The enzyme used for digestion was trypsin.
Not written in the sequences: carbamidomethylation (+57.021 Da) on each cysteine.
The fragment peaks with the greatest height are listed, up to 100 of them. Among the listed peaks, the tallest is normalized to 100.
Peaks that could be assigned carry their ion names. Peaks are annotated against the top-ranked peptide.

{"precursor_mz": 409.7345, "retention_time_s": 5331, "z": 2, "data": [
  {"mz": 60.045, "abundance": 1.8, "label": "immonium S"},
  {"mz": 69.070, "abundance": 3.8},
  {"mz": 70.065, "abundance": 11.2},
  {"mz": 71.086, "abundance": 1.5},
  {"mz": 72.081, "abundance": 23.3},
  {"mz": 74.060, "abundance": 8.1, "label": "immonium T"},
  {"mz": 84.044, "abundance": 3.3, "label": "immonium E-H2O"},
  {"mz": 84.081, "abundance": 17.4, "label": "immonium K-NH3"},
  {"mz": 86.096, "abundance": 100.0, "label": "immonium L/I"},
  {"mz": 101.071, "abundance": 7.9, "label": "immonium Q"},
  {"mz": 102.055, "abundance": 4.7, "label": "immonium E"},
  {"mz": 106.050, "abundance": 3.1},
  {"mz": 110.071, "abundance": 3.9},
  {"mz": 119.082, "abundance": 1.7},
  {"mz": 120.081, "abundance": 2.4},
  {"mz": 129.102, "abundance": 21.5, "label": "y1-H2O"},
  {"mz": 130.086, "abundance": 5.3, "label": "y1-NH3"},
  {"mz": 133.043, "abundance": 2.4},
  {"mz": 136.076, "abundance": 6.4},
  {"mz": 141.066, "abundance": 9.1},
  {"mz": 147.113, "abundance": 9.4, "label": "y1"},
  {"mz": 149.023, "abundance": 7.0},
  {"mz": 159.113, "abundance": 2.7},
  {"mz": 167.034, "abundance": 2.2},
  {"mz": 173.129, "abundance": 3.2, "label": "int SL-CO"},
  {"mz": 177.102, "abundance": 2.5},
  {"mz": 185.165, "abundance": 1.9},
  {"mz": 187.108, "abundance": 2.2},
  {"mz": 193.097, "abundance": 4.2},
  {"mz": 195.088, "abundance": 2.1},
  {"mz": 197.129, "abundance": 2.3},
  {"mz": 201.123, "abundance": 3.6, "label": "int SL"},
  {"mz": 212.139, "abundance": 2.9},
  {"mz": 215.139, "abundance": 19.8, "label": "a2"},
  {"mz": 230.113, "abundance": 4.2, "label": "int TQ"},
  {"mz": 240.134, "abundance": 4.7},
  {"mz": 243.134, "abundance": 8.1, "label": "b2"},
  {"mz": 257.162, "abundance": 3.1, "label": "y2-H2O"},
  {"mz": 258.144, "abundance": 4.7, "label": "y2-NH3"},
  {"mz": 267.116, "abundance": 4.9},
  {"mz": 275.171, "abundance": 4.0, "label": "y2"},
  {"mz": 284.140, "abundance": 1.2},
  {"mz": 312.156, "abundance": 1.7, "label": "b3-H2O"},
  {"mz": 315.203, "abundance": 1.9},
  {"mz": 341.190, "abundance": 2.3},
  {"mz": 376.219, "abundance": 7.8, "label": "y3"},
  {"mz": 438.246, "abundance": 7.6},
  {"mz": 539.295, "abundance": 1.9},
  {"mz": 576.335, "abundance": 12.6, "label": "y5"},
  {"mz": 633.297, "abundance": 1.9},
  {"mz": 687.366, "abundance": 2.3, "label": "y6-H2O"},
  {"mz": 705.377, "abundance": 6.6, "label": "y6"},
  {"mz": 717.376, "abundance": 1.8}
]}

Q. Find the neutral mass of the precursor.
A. It comes to 817.454 Da, via (m/z − 1.00728) × 2.

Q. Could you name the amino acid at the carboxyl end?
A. K, that is, lysine.

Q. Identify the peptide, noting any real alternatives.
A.
- LESLTQK	90%
- IESITQK	10%
These differ only by I and L, which have the same mass.